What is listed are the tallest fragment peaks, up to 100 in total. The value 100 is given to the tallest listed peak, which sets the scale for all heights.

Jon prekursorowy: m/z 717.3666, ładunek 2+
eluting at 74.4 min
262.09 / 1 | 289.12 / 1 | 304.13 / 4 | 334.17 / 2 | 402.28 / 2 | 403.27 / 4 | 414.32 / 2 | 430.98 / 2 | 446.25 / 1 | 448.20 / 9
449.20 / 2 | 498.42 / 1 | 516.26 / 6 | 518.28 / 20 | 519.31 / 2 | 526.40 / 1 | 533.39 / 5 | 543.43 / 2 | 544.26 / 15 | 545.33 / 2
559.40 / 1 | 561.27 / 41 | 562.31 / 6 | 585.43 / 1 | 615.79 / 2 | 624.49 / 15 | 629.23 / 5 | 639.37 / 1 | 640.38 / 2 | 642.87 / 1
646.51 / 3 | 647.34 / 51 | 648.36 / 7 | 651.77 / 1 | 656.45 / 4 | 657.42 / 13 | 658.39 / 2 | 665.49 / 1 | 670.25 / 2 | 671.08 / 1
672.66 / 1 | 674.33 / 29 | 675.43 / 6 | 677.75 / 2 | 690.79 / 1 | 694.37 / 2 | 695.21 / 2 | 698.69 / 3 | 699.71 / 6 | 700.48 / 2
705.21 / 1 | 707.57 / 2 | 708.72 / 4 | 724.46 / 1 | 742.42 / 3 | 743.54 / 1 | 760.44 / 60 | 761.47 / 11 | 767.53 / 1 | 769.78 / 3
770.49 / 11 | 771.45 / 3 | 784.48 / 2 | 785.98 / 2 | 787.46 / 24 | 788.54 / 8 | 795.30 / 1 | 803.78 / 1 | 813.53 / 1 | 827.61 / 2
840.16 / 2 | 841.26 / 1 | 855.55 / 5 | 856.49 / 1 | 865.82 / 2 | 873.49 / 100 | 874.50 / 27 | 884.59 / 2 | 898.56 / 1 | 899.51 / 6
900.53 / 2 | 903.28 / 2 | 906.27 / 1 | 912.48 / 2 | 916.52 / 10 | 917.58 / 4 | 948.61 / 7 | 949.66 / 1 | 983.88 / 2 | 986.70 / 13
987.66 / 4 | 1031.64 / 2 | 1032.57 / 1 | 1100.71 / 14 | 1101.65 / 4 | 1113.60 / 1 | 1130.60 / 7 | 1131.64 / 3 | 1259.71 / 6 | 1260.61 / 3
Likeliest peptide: DAFNILIEDVER
Probability: 99%
Modifications: none; Matched intensity: 85%; Bonds covered: 10 of 11; Residues the ladder does not order: D1-A2
Peak annotations:
m/z 304.13: y2
m/z 334.17: b3
m/z 403.27: y3
m/z 448.20: b4
m/z 449.20: b4 isotope
m/z 518.28: y4
m/z 519.31: y4 isotope
m/z 533.39: a5
m/z 544.26: b5-NH3
m/z 545.33: b5-NH3 isotope
m/z 561.27: b5
m/z 562.31: b5 isotope
m/z 624.49: y10++
m/z 629.23: y5-H2O
m/z 647.34: y5
m/z 648.36: y5 isotope
m/z 656.45: b6-H2O
m/z 657.42: b6-NH3
m/z 658.39: b6-NH3 isotope
m/z 674.33: b6
m/z 675.43: b6 isotope
m/z 742.42: y6-H2O
m/z 743.54: y6-H2O isotope
m/z 760.44: y6
m/z 761.47: y6 isotope
m/z 770.49: b7-NH3
m/z 771.45: b7-NH3 isotope
m/z 787.46: b7
m/z 788.54: b7 isotope
m/z 855.55: y7-H2O
m/z 873.49: y7
m/z 874.50: y7 isotope
m/z 899.51: b8-NH3
m/z 900.53: b8-NH3 isotope
m/z 916.52: b8
m/z 917.58: b8 isotope
m/z 986.70: y8
m/z 987.66: y8 isotope
m/z 1031.64: b9
m/z 1032.57: b9 isotope
m/z 1100.71: y9
m/z 1101.65: y9 isotope
m/z 1130.60: b10
m/z 1131.64: b10 isotope
m/z 1259.71: b11
m/z 1260.61: b11 isotope

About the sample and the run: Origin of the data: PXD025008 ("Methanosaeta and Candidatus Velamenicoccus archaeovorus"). The sample: run type: fraction series; organism: Methanosaeta and Candidatus Velamenicoccus archaeovorus (enrichment culture); material: cells; medium: methanogenic medium with limonene as carbon source; extract: 10 000 S pellet (10kS cells); fraction: gel slice 01. The proteins had been digested by trypsin. Mass spectrometer LTQ Orbitrap Velos, fragmentation CID. MS2 resolution: low (0.5 m/z tolerance).